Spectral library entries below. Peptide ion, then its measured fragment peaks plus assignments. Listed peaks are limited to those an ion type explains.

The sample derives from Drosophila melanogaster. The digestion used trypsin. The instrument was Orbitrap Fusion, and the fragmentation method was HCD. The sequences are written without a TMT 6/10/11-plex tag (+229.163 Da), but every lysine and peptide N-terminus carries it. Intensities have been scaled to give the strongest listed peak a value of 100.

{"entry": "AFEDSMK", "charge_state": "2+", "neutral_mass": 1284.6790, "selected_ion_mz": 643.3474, "ms2": {"120.081": [3, "imm F"],"230.170": [100, "cleaved tag"],"273.212": [23, "a1"],"277.118": [2, "internal FE"],"301.207": [38, "b1"],"376.276": [34, "y1"],"392.145": [2, "internal FED"],"420.281": [9, "a2"],"448.276": [17, "b2"],"507.316": [12, "y2"],"549.323": [8, "a3"],"576.337": [1, "y3-H2O"],"577.318": [19, "b3"],"594.348": [61, "y3"],"634.341": [6, "precursor-H2O^2"],"674.336": [1, "b4-H2O"],"692.345": [67, "b4"],"709.375": [20, "y4"],"751.382": [4, "a5"],"761.368": [2, "b5-H2O"],"779.377": [20, "b5"],"820.408": [2, "y5-H2O"],"838.418": [14, "y5"],"882.423": [6, "a6"],"892.407": [2, "b6-H2O"],"910.418": [10, "b6"],"985.487": [26, "y6"]}}
Confidence: confident, 99%

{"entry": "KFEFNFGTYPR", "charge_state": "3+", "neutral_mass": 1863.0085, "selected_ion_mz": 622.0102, "ms2": {"120.081": [38, "imm F"],"136.076": [55, "imm Y"],"158.093": [16, "y1-NH3"],"175.119": [33, "y1"],"230.170": [82, "cleaved tag"],"255.145": [100, "y2-NH3"],"262.119": [11, "internal FN"],"272.172": [35, "y2"],"294.218": [24, "b1^2"],"367.752": [12, "b2^2"],"418.209": [15, "y3-NH3"],"432.274": [73, "b3^2"],"435.235": [13, "y3"],"505.808": [22, "b4^2"],"536.283": [9, "y4"],"562.830": [73, "b5^2"],"563.331": [76, "b5^2 13C"],"587.429": [11, "b1"],"593.305": [39, "y5"],"616.341": [17, "precursor-NH3^3"],"616.671": [31, "precursor-NH3^3 13C"],"636.364": [20, "b6^2"],"636.865": [27, "b6^2 13C"],"664.875": [48, "b7^2"],"665.376": [66, "b7^2 13C"],"706.390": [19, "b8-H2O^2"],"715.399": [24, "b8^2"],"740.374": [28, "y6"],"863.540": [8, "b3"],"1001.486": [26, "y8"],"1002.489": [29, "y8 13C"],"1130.529": [8, "y9"],"1131.532": [11, "y9 13C"],"1277.598": [13, "y10"]}}
Confidence: confident, 99%

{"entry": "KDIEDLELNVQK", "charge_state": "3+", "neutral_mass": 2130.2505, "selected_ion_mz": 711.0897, "ms2": {"228.134": [3, "internal LN"],"230.170": [28, "cleaved tag"],"294.218": [4, "b1^2"],"351.731": [100, "b2^2"],"358.161": [2, "internal DIE"],"376.276": [25, "y1"],"408.273": [4, "b3^2"],"472.795": [6, "b4^2"],"486.324": [3, "y2-H2O"],"487.308": [7, "y2-NH3"],"504.335": [31, "y2"],"530.308": [51, "b5^2"],"586.850": [12, "b6^2"],"587.428": [5, "b1"],"603.403": [17, "y3"],"651.372": [42, "b7^2"],"700.419": [3, "y4-NH3"],"702.456": [12, "b2"],"705.417": [7, "precursor-NH3^3"],"707.914": [12, "b8^2"],"717.446": [22, "y4"],"764.936": [16, "b9^2"],"814.471": [2, "b10^2"],"830.531": [12, "y5"],"959.574": [5, "y6"],"1059.610": [5, "b5"],"1072.657": [6, "y7"],"1187.684": [2, "y8"],"1301.737": [4, "b7"],"1412.786": [2, "y10-NH3"],"1429.812": [7, "y10"]}}
Confidence: confident, 99%

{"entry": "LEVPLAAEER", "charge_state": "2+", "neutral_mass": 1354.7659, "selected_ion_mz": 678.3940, "ms2": {"158.093": [9, "y1-NH3"],"175.119": [50, "y1"],"183.150": [5, "internal PL-CO"],"201.087": [4, "internal AE"],"211.145": [6, "internal PL"],"230.171": [61, "cleaved tag"],"259.093": [2, "internal EE"],"272.124": [2, "internal AAE"],"282.182": [12, "internal PLA"],"286.151": [3, "y2-H2O"],"287.135": [9, "y2-NH3"],"304.162": [63, "y2"],"315.260": [23, "a1"],"343.255": [29, "b1"],"353.219": [8, "internal PLAA"],"416.178": [3, "y3-NH3"],"433.205": [3, "y3"],"444.303": [16, "a2"],"472.298": [100, "b2"],"482.262": [8, "internal PLAAE"],"487.215": [4, "y4-NH3"],"504.242": [5, "y4"],"543.372": [20, "a3"],"558.253": [3, "y5-NH3"],"571.366": [82, "b3"],"575.279": [7, "y5"],"611.305": [5, "internal PLAAEE"],"668.420": [8, "b4"],"669.388": [4, "precursor-H2O^2"],"688.364": [4, "y6"],"753.509": [6, "a5"],"768.390": [11, "y7-NH3"],"781.504": [31, "b5"],"785.417": [63, "y7"],"824.547": [3, "a6"],"852.542": [24, "b6"],"884.486": [33, "y8"],"923.579": [14, "b7"],"995.518": [4, "y9-H2O"],"1013.529": [29, "y9"],"1024.627": [2, "a8"],"1052.622": [13, "b8"],"1181.659": [2, "b9"]}}
Confidence: fairly confident, 90%

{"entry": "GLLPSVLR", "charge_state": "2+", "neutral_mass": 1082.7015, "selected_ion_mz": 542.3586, "ms2": {"158.092": [15, "y1-NH3"],"167.082": [5, "internal PS-H2O"],"175.119": [87, "y1"],"185.092": [5, "internal PS"],"230.170": [58, "cleaved tag"],"259.196": [4, "a1"],"266.150": [7, "internal PSV-H2O"],"271.176": [21, "y2-NH3"],"284.160": [11, "internal PSV"],"287.191": [19, "b1"],"288.203": [8, "y2"],"370.244": [4, "y3-NH3"],"372.280": [20, "a2"],"397.244": [7, "internal LPSV"],"400.275": [45, "b2"],"485.364": [13, "a3"],"513.359": [100, "b3"],"533.352": [13, "precursor-H2O^2"],"554.329": [18, "y5-NH3"],"571.356": [32, "y5"],"669.449": [9, "a5"],"679.434": [28, "b5-H2O"],"684.440": [20, "y6"],"697.444": [73, "b5"],"768.518": [28, "a6"],"778.502": [13, "b6-H2O"],"796.513": [58, "b6"],"881.602": [4, "a7"],"909.602": [14, "b7"]}}
Confidence: confident, 99%